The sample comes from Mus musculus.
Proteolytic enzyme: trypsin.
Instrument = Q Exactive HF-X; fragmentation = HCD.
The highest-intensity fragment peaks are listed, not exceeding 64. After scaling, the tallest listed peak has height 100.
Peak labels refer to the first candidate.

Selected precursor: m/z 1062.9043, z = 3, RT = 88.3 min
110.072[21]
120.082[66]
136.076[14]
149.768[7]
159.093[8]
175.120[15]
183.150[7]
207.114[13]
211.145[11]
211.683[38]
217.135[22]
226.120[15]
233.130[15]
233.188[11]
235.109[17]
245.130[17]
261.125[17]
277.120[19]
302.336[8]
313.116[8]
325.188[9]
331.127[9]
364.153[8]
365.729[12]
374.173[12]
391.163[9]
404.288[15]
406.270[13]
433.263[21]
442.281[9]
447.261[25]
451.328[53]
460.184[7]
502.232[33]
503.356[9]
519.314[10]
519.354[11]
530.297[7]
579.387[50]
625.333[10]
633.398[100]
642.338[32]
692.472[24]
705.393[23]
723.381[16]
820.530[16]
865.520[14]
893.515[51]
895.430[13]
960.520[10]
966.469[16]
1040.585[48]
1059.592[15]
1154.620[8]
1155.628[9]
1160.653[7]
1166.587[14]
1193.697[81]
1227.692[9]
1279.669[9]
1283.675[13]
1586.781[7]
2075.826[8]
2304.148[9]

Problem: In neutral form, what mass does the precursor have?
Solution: The m/z less the proton mass (1.00728), all multiplied by 3, is 3185.691 Da.

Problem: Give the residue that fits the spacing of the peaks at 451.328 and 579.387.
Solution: The two peaks differ by 128.059; this matches glutamine (Q), residue mass 128.059.

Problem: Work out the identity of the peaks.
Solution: {"F immonium": 120.082, "Y immonium": 136.076, "int(IP-28)": 183.150, "int(SF-28)": 207.114, "int(IP)": 211.145, "int(PF-28)": 217.135, "int(PY-28)": 233.130, "int(SF)": 235.109, "int(PF)": 245.130, "int(PY)": 261.125, "int(FE)": 277.120, "int(NES-18)": 313.116, "int(LNP)": 325.188, "int(NES)": 331.127, "int(ESF)": 364.153, "int(PFE)": 374.173, "int(FNE)": 391.163, "b1": 406.270, "y1": 451.328, "int(PFEQ)": 502.232, "b2": 519.354, "y2": 579.387, "b3": 633.398, "y3": 692.472, "y4": 820.530, "a5": 865.520, "b5": 893.515, "b6": 1040.585, "b7": 1154.620, "b7 13C": 1155.628, "y7": 1193.697, "b8": 1283.675}

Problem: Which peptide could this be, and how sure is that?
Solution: {"(tmtpro)-TLNPYFNESFSFEIPFEQIQK(tmtpro)": "very strong, 99%"}

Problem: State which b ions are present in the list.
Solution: b1, b2, b3, b5, b6, b7 and b8.